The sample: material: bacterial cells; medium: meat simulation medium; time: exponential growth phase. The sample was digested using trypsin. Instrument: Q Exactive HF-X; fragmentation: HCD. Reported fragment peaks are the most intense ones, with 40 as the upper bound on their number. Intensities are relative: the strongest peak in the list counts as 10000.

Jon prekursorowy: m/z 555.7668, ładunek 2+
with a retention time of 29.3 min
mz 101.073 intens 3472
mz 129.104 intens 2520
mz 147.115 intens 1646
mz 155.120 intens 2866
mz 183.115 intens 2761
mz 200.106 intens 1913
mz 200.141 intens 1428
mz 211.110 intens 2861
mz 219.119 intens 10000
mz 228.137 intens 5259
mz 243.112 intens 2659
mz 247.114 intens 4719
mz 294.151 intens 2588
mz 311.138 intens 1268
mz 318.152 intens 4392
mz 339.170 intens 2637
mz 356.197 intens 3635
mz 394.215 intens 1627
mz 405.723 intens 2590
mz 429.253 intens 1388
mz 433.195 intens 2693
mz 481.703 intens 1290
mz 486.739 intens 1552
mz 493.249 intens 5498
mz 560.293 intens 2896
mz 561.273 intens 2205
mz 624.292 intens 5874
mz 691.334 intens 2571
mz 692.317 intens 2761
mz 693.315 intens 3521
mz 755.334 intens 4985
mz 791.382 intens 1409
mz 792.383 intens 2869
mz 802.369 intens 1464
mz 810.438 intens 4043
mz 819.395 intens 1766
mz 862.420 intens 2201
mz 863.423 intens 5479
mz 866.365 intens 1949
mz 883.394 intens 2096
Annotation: imm Q at 101.07; y1-H2O+ at 129.10; y1+ at 147.12; a2+ at 200.14; b2-NH3+ at 211.11; b2+ at 228.14; y2+ at 294.15; b3-NH3+ at 339.17; b3+ at 356.20; y4-CH4SO+ at 429.25; y4+ at 493.25; y5-CH4SO+ at 560.29; y5+ at 624.29; y6-CH4SO+ at 691.33; y6+ at 755.33; y7-CH4SO+ at 819.40; y7-NH3+ at 866.37; y7+ at 883.39
Likeliest peptide: LNQMMAQM(ox)K
Estimated probability: 0.99
Modifications: oxidation on M8
Elemental formula: C44H79N13O14S3
Monoisotopic mass: 1109.5032 Da
Share of listed intensity explained: 45%
Bond coverage: 6 of 8
Stretches of unproven order: L1-N2, A6-Q7
Probable second peptide in the scan: M(ox)VAVMGDNQK (2+), giving b2+ at 247.11; b3+ at 318.15; y5+ at 561.27; y7+ at 791.38; y8+ at 862.42